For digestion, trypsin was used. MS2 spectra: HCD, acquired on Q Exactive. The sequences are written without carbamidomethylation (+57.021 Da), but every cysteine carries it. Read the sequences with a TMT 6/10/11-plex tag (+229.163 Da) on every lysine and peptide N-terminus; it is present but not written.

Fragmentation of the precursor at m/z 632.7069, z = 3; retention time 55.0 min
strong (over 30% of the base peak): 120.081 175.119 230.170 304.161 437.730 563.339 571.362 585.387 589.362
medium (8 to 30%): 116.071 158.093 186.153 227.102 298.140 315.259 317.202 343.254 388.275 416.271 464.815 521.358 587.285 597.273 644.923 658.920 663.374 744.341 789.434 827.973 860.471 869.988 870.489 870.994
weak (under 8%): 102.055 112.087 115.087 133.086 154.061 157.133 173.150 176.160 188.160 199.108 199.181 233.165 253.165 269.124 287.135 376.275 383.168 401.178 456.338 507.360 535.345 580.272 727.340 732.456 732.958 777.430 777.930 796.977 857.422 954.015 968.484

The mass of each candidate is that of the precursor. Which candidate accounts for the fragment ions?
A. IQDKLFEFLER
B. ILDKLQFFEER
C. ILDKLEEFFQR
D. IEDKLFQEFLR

Answer: B
Matched b and y ions by option: 5 for A, 16 for B, 9 for C and 3 for D.

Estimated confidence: firm
Assigned peaks: immonium E (102.055), immonium R-NH3 (112.087), immonium F (120.081), y1-NH3 (158.093), y1 (175.119), intact tag (230.170), y2-NH3 (287.135), y2 (304.161), a1 (315.259), b1 (343.254), b2 (456.338), b4²⁺ (464.815), b5²⁺ (521.358), b3 (571.362), y4 (580.272), b6²⁺ (585.387), b7²⁺ (658.920), y8²⁺ (663.374), y5 (727.340), b8²⁺ (732.456), b8²⁺+i (732.958), y10²⁺ (777.430), y10²⁺+i (777.930), b9²⁺ (796.977), y7 (968.484)